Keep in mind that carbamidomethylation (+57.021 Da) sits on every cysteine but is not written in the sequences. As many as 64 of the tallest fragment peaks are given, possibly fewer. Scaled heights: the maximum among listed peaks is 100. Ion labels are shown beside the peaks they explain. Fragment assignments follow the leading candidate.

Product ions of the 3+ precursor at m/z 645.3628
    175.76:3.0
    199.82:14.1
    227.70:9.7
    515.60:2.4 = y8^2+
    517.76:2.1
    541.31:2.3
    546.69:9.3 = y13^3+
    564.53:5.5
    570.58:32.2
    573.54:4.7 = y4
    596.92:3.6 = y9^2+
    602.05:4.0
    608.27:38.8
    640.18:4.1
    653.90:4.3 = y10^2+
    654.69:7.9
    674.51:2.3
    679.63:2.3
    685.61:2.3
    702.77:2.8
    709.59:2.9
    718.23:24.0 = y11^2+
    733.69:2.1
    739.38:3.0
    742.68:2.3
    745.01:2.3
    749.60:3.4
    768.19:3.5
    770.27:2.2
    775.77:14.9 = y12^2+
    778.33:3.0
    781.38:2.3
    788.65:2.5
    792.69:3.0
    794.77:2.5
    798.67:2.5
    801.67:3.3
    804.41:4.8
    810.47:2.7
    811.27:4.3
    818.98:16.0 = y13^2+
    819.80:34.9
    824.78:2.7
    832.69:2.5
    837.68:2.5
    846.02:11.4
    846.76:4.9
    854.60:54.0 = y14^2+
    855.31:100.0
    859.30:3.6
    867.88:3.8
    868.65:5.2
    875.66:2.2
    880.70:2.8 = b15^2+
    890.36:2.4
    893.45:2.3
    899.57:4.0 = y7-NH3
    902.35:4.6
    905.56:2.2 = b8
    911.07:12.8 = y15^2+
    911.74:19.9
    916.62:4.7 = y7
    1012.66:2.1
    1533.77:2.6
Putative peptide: ILASDKNYITIEELRR
Probability: 0.99
Mods: none
Monoisotopic mass: 1933.0633 Da
Mass error: +1.7 ppm
Explained intensity: 29%
Bond coverage: 11 of 15
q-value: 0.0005
Protein match: Alpha-actinin-3 (ACTN3, A0A6J0V847)
Position in protein: 839-854
Protein's organism: Pogona vitticeps
Observed mass: 1933.067 Da

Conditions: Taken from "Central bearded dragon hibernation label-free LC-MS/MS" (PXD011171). The sample is from Pogona vitticeps. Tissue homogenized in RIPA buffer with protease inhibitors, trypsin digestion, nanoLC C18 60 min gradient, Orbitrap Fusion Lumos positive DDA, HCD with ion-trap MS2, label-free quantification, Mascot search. Proteins were subjected to digestion with trypsin. Instrument = Orbitrap Fusion Lumos. Fragments were measured at unit resolution, so match them within 0.5 m/z.